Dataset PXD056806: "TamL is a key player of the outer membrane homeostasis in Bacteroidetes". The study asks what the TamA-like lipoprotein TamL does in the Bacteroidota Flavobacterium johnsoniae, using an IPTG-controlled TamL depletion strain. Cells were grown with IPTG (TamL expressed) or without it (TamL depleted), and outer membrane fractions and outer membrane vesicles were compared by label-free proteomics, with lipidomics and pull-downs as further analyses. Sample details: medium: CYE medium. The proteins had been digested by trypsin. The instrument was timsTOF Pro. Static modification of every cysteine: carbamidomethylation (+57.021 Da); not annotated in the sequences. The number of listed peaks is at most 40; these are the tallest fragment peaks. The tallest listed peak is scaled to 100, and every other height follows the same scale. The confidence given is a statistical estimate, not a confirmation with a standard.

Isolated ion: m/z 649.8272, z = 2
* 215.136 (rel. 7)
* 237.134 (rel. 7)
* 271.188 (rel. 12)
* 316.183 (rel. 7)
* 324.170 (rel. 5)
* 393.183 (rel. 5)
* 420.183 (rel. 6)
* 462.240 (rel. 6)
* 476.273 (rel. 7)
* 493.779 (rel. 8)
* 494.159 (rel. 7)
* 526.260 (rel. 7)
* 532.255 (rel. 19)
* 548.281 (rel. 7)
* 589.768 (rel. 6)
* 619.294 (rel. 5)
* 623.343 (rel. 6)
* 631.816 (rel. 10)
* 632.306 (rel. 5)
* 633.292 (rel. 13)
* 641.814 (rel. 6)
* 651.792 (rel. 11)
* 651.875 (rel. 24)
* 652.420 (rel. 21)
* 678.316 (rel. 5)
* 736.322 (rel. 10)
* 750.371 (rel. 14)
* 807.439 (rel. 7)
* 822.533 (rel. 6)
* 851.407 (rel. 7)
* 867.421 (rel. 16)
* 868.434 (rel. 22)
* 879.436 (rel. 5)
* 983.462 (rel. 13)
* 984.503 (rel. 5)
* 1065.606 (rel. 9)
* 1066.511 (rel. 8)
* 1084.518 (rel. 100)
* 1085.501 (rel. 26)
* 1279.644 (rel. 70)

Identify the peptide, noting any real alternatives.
{"TLTDTQYLTDK": "99%"}

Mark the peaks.
215.136: b2; 316.183: b3; 476.273: y4; 532.255: b5; 750.371: y6-17; 851.407: y7-17; 868.434: y7; 983.462: y8; 1066.511: y9-18; 1084.518: y9

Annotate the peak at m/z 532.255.
That peak, m/z 532.255, is b5: the first 5 residues (TLTDT), charge 1+.

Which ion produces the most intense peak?
That's y9 at m/z 1084.518, in other words the last 9 residues (TDTQYLTDK), charge 1+.

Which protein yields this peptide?
Cytochrome-c peroxidase (BKM63_01095, A0A1J7BYX1), residues 333 to 343; it is shared, with other genes numbering 1.